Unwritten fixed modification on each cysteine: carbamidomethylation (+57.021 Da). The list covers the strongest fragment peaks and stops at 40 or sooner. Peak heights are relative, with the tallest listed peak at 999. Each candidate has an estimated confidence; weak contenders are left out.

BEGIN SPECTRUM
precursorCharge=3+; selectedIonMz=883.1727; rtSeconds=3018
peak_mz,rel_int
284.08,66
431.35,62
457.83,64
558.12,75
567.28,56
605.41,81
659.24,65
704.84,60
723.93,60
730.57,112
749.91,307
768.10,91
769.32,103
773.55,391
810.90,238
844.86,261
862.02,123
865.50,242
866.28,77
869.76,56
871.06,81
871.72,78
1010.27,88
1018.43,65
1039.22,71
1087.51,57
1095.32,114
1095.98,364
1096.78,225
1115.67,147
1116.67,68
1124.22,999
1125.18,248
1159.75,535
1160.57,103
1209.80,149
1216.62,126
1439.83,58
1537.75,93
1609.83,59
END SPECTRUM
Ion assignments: y22²⁺ 1124.22 | y23²⁺ 1159.75 | y23³⁺ 773.55 | y21²⁺ 1095.98 | y22³⁺ 749.91 | y12 1209.80 | y24²⁺ 1216.62 | y17²⁺ 862.02 | y15²⁺ 769.32 | y15 1537.75 | y12²⁺ 605.41 | y8 871.72 | y6 659.24 | y14²⁺ 704.84
Candidates:
1. DTLAGPWNAIAEKAPIGAVLTGVVKR, probability 99%
Chemical formula: C120H199N33O34; Calculated mass: 2646.4857 Da; Matched intensity: 55%; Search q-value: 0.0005; Protein match: SSU ribosomal protein S1P (C8U37_10772, A0A2T5ILJ9); Taxon: Trichococcus patagoniensis; Measured neutral mass: 2646.496 Da; Stretches of unproven order: D1-T2, P6-A9, I10-A11, K13-A14, P15-A18, V19-L20, T21-R26

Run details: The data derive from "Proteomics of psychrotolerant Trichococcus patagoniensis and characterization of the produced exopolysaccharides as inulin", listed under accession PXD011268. Organism(s): Trichococcus patagoniensis. Digest: trypsin. Spectra were recorded on LTQ Orbitrap using CID fragmentation. Expect fragment mass errors of up to 0.5 m/z.